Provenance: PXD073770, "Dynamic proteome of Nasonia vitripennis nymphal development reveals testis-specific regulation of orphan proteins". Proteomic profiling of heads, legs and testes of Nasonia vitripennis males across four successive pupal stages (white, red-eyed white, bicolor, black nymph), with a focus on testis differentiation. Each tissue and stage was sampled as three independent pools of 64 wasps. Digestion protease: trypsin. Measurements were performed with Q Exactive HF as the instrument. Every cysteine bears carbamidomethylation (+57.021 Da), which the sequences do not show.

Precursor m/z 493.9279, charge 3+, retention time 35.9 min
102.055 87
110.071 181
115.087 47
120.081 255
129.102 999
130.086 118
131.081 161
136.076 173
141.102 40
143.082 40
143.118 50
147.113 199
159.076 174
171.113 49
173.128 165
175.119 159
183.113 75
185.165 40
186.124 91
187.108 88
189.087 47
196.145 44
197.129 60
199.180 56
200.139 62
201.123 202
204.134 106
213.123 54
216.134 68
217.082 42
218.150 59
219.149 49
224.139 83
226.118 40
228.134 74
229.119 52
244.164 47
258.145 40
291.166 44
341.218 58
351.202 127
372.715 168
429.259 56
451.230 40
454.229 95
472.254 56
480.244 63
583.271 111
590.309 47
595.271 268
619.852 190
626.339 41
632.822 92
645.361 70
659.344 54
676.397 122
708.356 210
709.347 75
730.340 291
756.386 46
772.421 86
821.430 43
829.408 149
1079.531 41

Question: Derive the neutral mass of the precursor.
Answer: 1478.762 Da, obtained as 3 × (m/z − 1.00728).

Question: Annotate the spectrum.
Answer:
- y1-H2O, 129.102
- y5, 595.271
- F immonium, 120.081
- y6, 708.356
- y1, 147.113
- y3, 351.202
- y1-NH3, 130.086
- y2, 204.134
- y11^2+, 632.822
- y2-H2O, 186.124
- y2-NH3, 187.108
- E immonium, 102.055
- b7, 772.421
- b2, 216.134
- y4, 480.244
- y7, 821.430
- y9, 1079.531

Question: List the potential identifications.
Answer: SKGKEEILDEFGK, confident, 99%